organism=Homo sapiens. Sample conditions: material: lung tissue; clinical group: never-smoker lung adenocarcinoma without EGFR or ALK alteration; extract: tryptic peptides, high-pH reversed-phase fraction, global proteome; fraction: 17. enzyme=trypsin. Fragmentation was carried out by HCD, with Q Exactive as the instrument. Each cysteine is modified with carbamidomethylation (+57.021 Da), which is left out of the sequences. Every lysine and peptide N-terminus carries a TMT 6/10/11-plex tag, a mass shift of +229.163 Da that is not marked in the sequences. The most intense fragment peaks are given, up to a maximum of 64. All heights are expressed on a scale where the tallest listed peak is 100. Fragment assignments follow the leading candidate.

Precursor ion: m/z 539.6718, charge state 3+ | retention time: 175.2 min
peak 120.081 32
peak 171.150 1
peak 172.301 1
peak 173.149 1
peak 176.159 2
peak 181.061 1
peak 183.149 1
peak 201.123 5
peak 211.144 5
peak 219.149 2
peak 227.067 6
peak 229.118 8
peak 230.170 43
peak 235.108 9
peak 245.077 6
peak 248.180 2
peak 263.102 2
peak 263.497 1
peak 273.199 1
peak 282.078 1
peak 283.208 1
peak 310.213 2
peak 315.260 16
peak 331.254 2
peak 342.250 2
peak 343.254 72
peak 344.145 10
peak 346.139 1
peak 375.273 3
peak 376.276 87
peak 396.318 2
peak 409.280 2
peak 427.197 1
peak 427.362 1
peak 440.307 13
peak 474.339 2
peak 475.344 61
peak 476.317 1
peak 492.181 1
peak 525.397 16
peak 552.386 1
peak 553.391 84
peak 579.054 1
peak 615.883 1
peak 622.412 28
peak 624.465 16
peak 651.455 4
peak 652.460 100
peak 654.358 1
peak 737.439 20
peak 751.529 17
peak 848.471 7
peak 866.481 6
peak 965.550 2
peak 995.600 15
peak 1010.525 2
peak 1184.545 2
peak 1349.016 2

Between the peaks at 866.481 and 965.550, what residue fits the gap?
The interval measures 99.069 and matches valine (V), residue mass 99.068.

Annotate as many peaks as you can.
- 376.276: y1
- 475.344: y2
- 622.412: y3
- 737.439: y4
- 866.481: y5
- 965.550: y6
- 343.254: b1
- 440.307: b2
- 553.391: b3
- 652.460: b4
- 751.529: b5
- 995.600: b7
- 848.471: y5-H2O
- 315.260: a1
- 525.397: a3
- 624.465: a4
- 183.149: internal-PL-CO
- 201.123: internal-VE-CO
- 211.144: internal-PL
- 227.067: internal-ED-H2O
- 229.118: internal-VE
- 235.108: internal-DF-CO
- 245.077: internal-ED
- 263.102: internal-DF
- 310.213: internal-PLV
- 344.145: internal-VED
- 409.280: internal-PLVV
- 120.081: Imm-F
- 230.170: whole tag

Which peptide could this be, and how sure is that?
* LPLVVEDFVK | 99%